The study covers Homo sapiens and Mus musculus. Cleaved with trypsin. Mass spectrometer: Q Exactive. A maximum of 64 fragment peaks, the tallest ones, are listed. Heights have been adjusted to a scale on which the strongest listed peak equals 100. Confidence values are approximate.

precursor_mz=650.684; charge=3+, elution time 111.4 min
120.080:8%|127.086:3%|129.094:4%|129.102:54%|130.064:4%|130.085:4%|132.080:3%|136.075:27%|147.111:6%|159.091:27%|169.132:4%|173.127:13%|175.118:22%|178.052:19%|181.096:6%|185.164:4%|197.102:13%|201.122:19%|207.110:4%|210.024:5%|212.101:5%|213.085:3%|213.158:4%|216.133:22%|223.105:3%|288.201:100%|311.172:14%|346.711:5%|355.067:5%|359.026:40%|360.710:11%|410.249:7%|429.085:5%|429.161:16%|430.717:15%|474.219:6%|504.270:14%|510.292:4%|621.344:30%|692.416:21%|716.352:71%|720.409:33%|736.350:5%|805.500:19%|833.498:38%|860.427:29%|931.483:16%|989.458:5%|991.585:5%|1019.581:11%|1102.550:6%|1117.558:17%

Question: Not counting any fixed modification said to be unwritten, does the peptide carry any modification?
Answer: No modifications to list.

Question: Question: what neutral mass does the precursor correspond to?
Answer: Using (m/z − 1.00728) × 3, the mass is 1949.030 Da.

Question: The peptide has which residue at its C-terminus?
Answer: R, arginine.

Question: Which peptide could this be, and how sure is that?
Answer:
* GRPVPNVLWSKPDTDLR, 0.90

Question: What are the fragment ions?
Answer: imm W 159.091, y1 175.118, VL-CO internal 185.164, b2-NH3 197.102, PN internal 212.101, PD internal 213.085, VL internal 213.158, SK internal 216.133, y2 288.201, b6++ 311.172, b7++ 360.710, b4 410.249, PDTD internal 429.161, y4 504.270, b9++ 510.292, b6 621.344, a7 692.416, y6 716.352, b7 720.409, a8 805.500, b8 833.498, y8 931.483, a9 991.585, b9 1019.581, y9 1117.558

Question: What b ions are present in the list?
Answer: b4, b6, b7, b8 and b9.

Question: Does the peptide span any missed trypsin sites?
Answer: No site was missed.

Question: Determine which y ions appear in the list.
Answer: y1, y2, y4, y6, y8 and y9.

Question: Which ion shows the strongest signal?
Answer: It is y2 at m/z 288.201: the last 2 residues (LR), charge 1+.